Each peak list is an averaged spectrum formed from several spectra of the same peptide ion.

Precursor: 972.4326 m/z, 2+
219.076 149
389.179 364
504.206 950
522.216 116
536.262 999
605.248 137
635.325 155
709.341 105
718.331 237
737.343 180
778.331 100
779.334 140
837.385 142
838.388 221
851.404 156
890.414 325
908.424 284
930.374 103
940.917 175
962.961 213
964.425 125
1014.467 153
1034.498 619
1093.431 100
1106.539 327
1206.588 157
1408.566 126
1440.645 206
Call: M[Oxidation]AGIDPDDVYSEVPYEK, 0.90
Intensity explained: 50%
Explained peaks: {"536.262": "y4", "504.206": "b5", "389.179": "b4", "1440.645": "y12", "851.404": "y7", "635.325": "y5", "1014.467": "y8", "219.076": "b2", "1408.566": "b13", "930.374": "b9", "778.331": "y13(2+)", "1093.431": "b10"}

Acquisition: The biological source of the sample is Zea mays. For these spectra the fragmentation method was CID.